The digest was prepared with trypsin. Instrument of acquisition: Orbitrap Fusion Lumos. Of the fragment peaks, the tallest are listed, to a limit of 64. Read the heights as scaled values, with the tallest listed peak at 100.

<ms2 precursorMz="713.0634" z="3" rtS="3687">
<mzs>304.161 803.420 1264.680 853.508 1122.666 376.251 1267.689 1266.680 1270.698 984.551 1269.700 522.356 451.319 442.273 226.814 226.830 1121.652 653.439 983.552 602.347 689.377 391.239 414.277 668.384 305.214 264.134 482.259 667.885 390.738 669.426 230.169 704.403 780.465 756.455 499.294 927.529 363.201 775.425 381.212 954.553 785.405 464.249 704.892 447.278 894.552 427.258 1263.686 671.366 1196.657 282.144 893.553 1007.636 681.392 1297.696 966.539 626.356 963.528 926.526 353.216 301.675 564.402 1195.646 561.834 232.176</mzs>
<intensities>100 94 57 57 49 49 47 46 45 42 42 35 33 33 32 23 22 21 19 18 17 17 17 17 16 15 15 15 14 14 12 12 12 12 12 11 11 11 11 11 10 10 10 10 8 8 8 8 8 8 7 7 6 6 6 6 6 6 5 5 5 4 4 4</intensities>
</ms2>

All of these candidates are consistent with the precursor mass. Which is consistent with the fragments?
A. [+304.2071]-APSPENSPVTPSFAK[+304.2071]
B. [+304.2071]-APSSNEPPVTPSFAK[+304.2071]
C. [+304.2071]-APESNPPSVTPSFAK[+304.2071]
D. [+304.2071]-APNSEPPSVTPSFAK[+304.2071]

(C)

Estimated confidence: 0.99
Ion assignments: 451.319 (y1), 522.356 (y2), 669.426 (y3), 756.455 (y4), 853.508 (y5), 427.258 (y5++), 954.553 (y6), 667.885 (y10++), 376.251 (b1), 602.347 (b3), 689.377 (b4), 803.420 (b5), 671.366 (b4-H2O), 785.405 (b5-H2O), 775.425 (a5), 264.134 (internal PPS-H2O), 282.144 (internal PPS), 381.212 (internal PPSV), 482.259 (internal PPSVT), 305.214 (cleaved tag), 668.384 (y10++ M+1)
Looks chimeric with: [+304.2071]-HGPLALIDER, 2+, precursor 712.91. Ions: 304.161 (y2), 499.294 (b2), 780.465 (b5), 893.553 (b6), 926.526 (y8), 983.552 (y9)